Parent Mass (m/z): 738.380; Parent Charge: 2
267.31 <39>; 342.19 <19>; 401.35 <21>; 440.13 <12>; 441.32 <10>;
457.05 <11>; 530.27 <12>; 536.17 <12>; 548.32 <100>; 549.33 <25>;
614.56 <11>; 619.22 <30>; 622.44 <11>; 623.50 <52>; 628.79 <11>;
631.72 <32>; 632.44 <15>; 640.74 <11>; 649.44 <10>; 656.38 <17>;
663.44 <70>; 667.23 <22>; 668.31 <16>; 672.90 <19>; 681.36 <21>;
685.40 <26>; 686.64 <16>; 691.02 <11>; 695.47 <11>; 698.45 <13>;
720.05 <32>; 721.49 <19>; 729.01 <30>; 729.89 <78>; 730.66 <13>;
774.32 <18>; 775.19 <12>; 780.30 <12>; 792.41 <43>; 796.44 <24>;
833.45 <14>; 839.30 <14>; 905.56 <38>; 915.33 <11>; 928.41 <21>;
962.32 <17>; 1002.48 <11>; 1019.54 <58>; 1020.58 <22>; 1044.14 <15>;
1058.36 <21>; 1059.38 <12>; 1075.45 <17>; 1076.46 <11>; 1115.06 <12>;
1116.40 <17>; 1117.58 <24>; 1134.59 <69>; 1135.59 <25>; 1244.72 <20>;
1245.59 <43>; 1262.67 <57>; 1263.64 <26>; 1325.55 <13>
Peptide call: NVQDNLEDFK(+6)NK(+6)
Confidence in the match: 99%
Lower-ranked matches: none
PTMs: a heavy SILAC label on K10 and a heavy SILAC label on K12
Calculated mass: 1474.7455 Da
Explained intensity: 51%
Cleavages seen: 10 of 11
Source protein: Keratin, type II cytoskeletal 79 (Krt79, Q8VED5)
Neutral mass: 1474.745 Da
What each peak is: {"267.31": "y2", "342.19": "b3", "401.35": "y3", "440.13": "b4-NH3", "548.32": "y4", "549.33": "y4 isotope", "631.72": "y10^2", "656.38": "a6", "663.44": "y5", "681.36": "y11^2", "792.41": "y6", "796.44": "b7-NH3", "905.56": "y7", "928.41": "b8", "1019.54": "y8", "1020.58": "y8 isotope", "1075.45": "b9", "1076.46": "b9 isotope", "1117.58": "y9-NH3", "1134.59": "y9", "1135.59": "y9 isotope", "1262.67": "y10", "1263.64": "y10 isotope"}

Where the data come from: Species sampled: Mus musculus. Experimental condition: treatment: pulsed SILAC heavy lysine diet. Enzyme: trypsin. How were the ions fragmented? By CID. Fragment masses are of low resolution, good to about 0.5 m/z.